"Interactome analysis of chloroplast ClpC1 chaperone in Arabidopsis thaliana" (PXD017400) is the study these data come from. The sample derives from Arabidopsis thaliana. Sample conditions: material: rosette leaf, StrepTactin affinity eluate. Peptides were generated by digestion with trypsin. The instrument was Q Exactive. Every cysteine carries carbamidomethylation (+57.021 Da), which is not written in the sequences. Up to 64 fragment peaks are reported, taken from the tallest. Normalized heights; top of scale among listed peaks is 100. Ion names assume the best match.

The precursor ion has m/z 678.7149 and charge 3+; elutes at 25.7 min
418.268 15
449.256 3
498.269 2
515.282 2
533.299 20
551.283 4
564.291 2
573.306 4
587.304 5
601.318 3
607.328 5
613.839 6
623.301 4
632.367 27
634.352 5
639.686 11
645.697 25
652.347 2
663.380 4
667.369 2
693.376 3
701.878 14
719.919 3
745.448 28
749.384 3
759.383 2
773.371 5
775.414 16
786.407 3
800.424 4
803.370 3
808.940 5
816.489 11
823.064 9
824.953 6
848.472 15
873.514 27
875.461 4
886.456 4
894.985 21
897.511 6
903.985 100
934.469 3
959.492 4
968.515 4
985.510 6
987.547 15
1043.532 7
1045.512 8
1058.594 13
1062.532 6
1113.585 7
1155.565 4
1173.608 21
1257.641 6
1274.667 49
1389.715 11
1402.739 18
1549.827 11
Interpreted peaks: 418.268 is y4, 533.299 is y5, 745.448 is y7, 816.489 is y8, 873.514 is y9, 987.547 is y10, 1058.594 is y11, 1173.608 is y12, 587.304 is y12(2+), 1274.667 is y13, 1402.739 is y14, 1549.827 is y15, 775.414 is y15(2+), 824.953 is y16(2+), 875.461 is y17(2+), 903.985 is y18(2+), 632.367 is b6, 701.878 is b14(2+), 808.940 is b16(2+), 515.282 is y5-18, 1257.641 is y13-17, 894.985 is y18-18(2+), 601.318 is b12-17(2+), 693.376 is b14-17(2+), 800.424 is b16-17(2+)
Peptide candidates:
* VKGTVFKTDANGALVDISAK	99%
Calculated monoisotopic mass: 2033.1157 Da | Mass error: +3.5 ppm | Cleavages seen: 15 of 19 | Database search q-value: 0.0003 | Observed mass: 2033.123 Da